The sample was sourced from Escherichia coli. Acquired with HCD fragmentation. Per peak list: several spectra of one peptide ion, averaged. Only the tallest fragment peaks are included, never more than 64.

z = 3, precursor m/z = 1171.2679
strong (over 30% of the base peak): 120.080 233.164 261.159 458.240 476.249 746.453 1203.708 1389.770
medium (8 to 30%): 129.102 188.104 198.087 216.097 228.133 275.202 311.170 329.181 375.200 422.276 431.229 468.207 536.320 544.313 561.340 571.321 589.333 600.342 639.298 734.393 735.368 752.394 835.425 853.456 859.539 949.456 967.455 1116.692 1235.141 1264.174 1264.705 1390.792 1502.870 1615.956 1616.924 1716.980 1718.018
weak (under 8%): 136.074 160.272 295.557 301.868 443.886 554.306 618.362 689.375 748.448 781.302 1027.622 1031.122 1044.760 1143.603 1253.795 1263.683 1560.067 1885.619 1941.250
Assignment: FLN[+0.9840]TLYTMGPSPEPN[+0.9840]MTILWSEKLPLNFKK
Confidence: highly likely, 90%
Not ruled out: none close
PTMs: deamidation on N3 and deamidation on N15; Elemental formula: C164H251N35O46S2; Share of listed intensity explained: 49%; Cleavages seen: 14 of 29; Species: Escherichia coli; Residues whose order the peaks leave open: F1-L2, N3-M8, G9-S11, P12-M16, E22-K23, P25-L26
Fragment matches: 746.453: y6; 120.080: Imm-F; 1203.708: y10; 1389.770: y11; 261.159: b2; 233.164: a2; 1502.870: y12; 375.200: internal-LNF; 1390.792: y11 isotope; 859.539: y7; 1264.174: y22++; 1716.980: y14; 967.455: b8-H2O; 129.102: y1-H2O; 275.202: y2; 1116.692: y9; 536.320: y4; 1615.956: y13; 228.133: internal-LN; 735.368: b6-H2O; 422.276: y3; 600.342: internal-PLNFK; 136.074: Imm-Y; 1143.603: y19++